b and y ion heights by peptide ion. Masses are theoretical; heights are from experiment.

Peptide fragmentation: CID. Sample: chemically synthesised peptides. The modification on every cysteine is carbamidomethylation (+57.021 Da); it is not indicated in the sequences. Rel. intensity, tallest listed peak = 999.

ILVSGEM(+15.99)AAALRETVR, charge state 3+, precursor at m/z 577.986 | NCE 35
175.119|1 y1
227.175|90 b2
274.187|1 y2
326.244|25 b3
330.693|1 y5²⁺
375.235|1 y3
387.235|4 y6²⁺
413.276|12 b4
422.754|8 y7²⁺
458.272|4 y8²⁺
470.297|13 b5
504.278|5 y4
567.308|11 y10²⁺
599.340|5 b6
614.840|2 b12²⁺
631.830|17 y11²⁺
660.340|91 y12²⁺
660.379|91 y5
679.361|2 b13²⁺
703.856|373 y13²⁺
729.885|3 b14²⁺
746.375|4 b7
753.391|999 y14²⁺
773.463|10 y6
779.419|3 b15²⁺
809.933|61 y15²⁺
817.412|2 b8
844.500|2 y7
888.450|2 b9
915.537|1 y8
959.487|1 b10
986.574|1 y9

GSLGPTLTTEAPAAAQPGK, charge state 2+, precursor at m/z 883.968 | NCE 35
258.145|1 b3
301.187|256 y3
315.166|7 b4
412.219|70 b5
429.246|58 y4
470.248|8 y10²⁺
500.283|81 y5
513.267|23 b6
520.772|3 y11²⁺
571.296|65 y12²⁺
571.320|65 y6
626.351|134 b7
642.357|17 y7
678.362|11 y14²⁺
726.888|308 y15²⁺
727.398|308 b8
739.410|786 y8
755.399|127 y16²⁺
810.447|589 y9
811.941|263 y17²⁺
828.446|39 b9
855.457|13 y18²⁺
939.489|389 y10
957.489|93 b10
1028.526|160 b11
1040.537|420 y11
1125.579|15 b12
1141.585|999 y12
1196.616|31 b13
1254.669|118 y13
1267.653|51 b14
1338.690|92 b15
1355.717|24 y14
1452.769|61 y15
1466.749|329 b16
1509.791|14 y16
1563.801|3 b17
1620.823|8 b18
1622.875|1 y17

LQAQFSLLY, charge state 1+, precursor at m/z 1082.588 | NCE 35
313.187|6 b3
408.249|1 y3
441.246|57 b4
495.281|71 y4
588.314|88 b5
642.350|129 y5
675.346|71 b6
770.408|339 y6
788.430|469 b7
841.445|58 y7
901.514|999 b8
969.504|1 y8

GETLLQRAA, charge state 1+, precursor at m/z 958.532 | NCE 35
288.119|5 b3
317.193|11 y3
401.203|46 b4
445.252|31 y4
514.287|55 b5
558.336|54 y5
642.346|53 b6
671.420|41 y6
772.468|999 y7
798.447|471 b7
869.484|193 b8

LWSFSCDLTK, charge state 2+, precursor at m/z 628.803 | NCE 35
248.160|17 y2
300.171|305 b2
361.245|33 y3
362.171|8 y6²⁺
387.203|56 b3
435.705|8 y7²⁺
476.271|20 y4
479.221|13 y8²⁺
534.271|21 b4
572.261|122 y9²⁺
636.302|47 y5
723.334|169 y6
781.334|9 b6
870.403|153 y7
896.361|22 b7
957.435|999 y8
1009.445|26 b8
1110.492|51 b9
1143.514|10 y9

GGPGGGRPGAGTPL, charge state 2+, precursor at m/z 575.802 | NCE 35
212.103|7 b3
229.155|503 y2
269.124|27 b4
270.138|3 b7²⁺
326.146|35 b5
330.202|20 y3
347.175|1 b9²⁺
383.167|15 b6
387.224|10 y4
411.204|3 b11²⁺
413.233|1 y9²⁺
458.261|3 y5
461.728|94 b12²⁺
470.254|1 y11²⁺
510.254|108 b13²⁺
515.282|1 y6
518.780|646 y12²⁺
539.268|286 b7
547.291|15 y13²⁺
612.335|246 y7
636.321|3 b8
693.343|14 b9
764.380|74 b10
768.436|29 y8
821.401|35 b11
825.458|74 y9
882.479|76 y10
922.449|999 b12
939.501|33 y11
1019.502|1 b13
1036.553|1 y12

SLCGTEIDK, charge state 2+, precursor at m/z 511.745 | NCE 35
147.113|9 y1
201.123|173 b2
262.140|40 y2
303.161|1 y5²⁺
361.154|115 b3
375.224|25 y3
411.687|906 y7²⁺
418.175|12 b4
468.229|60 y8²⁺
504.266|83 y4
519.223|12 b5
605.314|37 y5
648.266|16 b6
662.336|469 y6
761.350|42 b7
822.366|999 y7
876.377|60 b8
935.450|1 y8

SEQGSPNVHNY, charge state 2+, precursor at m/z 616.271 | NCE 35
182.081|5 y1
217.082|91 b2
296.124|27 y2
345.140|96 b3
372.177|39 y6²⁺
402.162|59 b4
415.693|9 y7²⁺
433.183|182 y3
444.204|11 y8²⁺
468.712|7 b9²⁺
489.194|259 b5
508.233|999 y9²⁺
525.734|92 b10²⁺
532.251|51 y4
572.755|18 y10²⁺
586.247|7 b6
646.294|35 y5
700.290|17 b7
743.347|965 y6
799.358|71 b8
830.379|203 y7
887.401|532 y8
936.417|28 b9
1015.459|92 y9
1050.460|9 b10

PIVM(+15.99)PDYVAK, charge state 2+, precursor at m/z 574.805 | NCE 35
211.144|234 b2
218.150|43 y2
310.213|130 b3
317.218|19 y3
346.684|3 y6²⁺
420.202|29 y7²⁺
457.248|319 b4
469.736|226 y8²⁺
480.282|192 y4
526.278|49 y9²⁺
554.301|11 b5
595.309|12 y5
669.328|153 b6
692.361|815 y6
832.391|52 b7
839.397|448 y7
931.459|96 b8
938.465|999 y8
1002.496|97 b9
1051.549|55 y9

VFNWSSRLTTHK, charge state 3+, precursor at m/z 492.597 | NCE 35
147.113|2 y1
193.113|1 y3²⁺
243.637|1 y4²⁺
247.144|98 b2
284.172|3 y2
300.179|1 y5²⁺
361.187|22 b3
378.230|3 y6²⁺
385.219|8 y3
421.746|18 y7²⁺
439.219|12 b7²⁺
465.262|54 y8²⁺
486.267|46 y4
546.285|6 b9²⁺
547.266|9 b4
558.301|140 y9²⁺
599.351|10 y5
615.323|999 y10²⁺
634.298|5 b5
665.339|13 b11²⁺
688.857|279 y11²⁺
721.330|1 b6
755.452|1 y6
842.484|1 y7
877.432|2 b7
929.516|1 y8
990.516|1 b8
1091.563|1 b9
1192.611|1 b10

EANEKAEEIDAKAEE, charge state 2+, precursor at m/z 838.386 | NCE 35
277.103|9 y2
315.130|56 b3
348.140|47 y3
444.173|94 b4
451.199|3 b8²⁺
476.235|239 y4
507.741|8 b9²⁺
517.238|1 y9²⁺
547.272|728 y5
565.254|23 b10²⁺
572.267|79 b5
600.773|49 b11²⁺
616.804|83 y11²⁺
643.305|146 b6
662.299|450 y6
664.820|160 b12²⁺
681.325|50 y12²⁺
700.339|586 b13²⁺
738.347|229 y13²⁺
764.860|999 b14²⁺
772.347|239 b7
773.865|298 y14²⁺
775.383|296 y7
901.390|218 b8
904.426|254 y8
1014.474|356 b9
1033.468|250 y9
1104.505|492 y10
1129.501|713 b10
1200.538|498 b11
1232.600|185 y11
1328.633|213 b12
1361.643|40 y12
1399.670|37 b13
1475.686|8 y13
1528.713|3 b14

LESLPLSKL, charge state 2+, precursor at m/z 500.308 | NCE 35
243.134|419 b2
260.197|36 y2
279.186|12 y5²⁺
330.166|88 b3
335.729|1 y6²⁺
347.229|44 y3
379.245|6 y7²⁺
434.761|88 b8²⁺
443.250|161 b4
460.313|14 y4
540.303|10 b5
557.366|619 y5
653.387|32 b6
670.450|86 y6
740.419|65 b7
757.482|999 y7
868.514|69 b8
886.524|46 y8

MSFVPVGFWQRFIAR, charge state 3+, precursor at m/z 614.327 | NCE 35
175.119|1 y1
219.080|31 b2
246.156|1 y2
253.658|1 y4²⁺
359.240|1 y3
366.148|64 b3
395.738|1 y6²⁺
465.217|102 b4
488.777|3 y7²⁺
506.309|1 y4
562.269|6 b5
562.312|6 y8²⁺
590.822|17 y9²⁺
640.357|7 y10²⁺
661.338|3 b6
662.410|2 y5
668.337|5 b11²⁺
688.883|999 y11²⁺
718.359|5 b7
738.417|148 y12²⁺
741.871|1 b12²⁺
790.468|71 y6
798.413|3 b13²⁺
811.951|381 y13²⁺
833.932|1 b14²⁺
855.467|249 y14²⁺
865.428|2 b8
1051.507|1 b9
1123.616|1 y8
1335.667|1 b11

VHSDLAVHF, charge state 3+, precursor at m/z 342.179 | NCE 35
119.071|5 b2²⁺
152.076|11 y2²⁺
166.086|396 y1
220.100|18 b4²⁺
237.129|640 y4²⁺
237.135|640 b2
276.642|330 b5²⁺
293.671|105 y5²⁺
303.145|509 y2
312.161|999 b6²⁺
324.167|799 b3
351.184|55 y6²⁺
361.695|14 b7²⁺
394.701|10 y7²⁺
402.214|966 y3
430.225|246 b8²⁺
439.194|236 b4
463.230|68 y8²⁺
473.251|663 y4
552.278|395 b5
586.335|9 y5
623.315|20 b6
722.383|5 b7